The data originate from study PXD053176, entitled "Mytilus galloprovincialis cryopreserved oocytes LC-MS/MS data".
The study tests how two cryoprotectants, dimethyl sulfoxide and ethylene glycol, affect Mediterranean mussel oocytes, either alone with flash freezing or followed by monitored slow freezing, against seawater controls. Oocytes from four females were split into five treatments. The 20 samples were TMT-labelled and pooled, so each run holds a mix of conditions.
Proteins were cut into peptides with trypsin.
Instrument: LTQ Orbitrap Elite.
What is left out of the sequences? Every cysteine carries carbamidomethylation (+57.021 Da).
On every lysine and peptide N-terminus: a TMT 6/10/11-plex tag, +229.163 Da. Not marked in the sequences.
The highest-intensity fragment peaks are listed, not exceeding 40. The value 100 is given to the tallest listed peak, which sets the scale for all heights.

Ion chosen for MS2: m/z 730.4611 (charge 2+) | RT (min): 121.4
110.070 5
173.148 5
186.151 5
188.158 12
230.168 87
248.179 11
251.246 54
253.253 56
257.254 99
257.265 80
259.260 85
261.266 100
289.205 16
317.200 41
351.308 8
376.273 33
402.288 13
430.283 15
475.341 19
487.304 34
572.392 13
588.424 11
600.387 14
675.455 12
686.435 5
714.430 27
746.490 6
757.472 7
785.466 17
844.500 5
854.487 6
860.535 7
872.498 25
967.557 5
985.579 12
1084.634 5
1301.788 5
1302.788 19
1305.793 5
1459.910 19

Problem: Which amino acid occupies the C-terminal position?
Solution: Lysine (K).

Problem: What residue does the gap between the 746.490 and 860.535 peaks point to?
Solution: The distance between the peaks is 114.045, which fits the residue mass of asparagine (N), 114.043.

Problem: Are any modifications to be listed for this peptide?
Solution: Modifications to report: none.

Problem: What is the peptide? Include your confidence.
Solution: SLGLNASLVK
Estimated confidence: 99%

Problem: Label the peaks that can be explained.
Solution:
  230.168 whole tag
  289.205 a1
  317.200 b1
  376.273 y1
  402.288 a2
  430.283 b2
  475.341 y2
  487.304 b3
  572.392 a4
  588.424 y3
  600.387 b4
  675.455 y4
  686.435 a5
  714.430 b5
  746.490 y5
  757.472 a6
  785.466 b6
  844.500 a7
  854.487 b7-H2O
  860.535 y6
  872.498 b7
  985.579 b8
  1459.910 precursor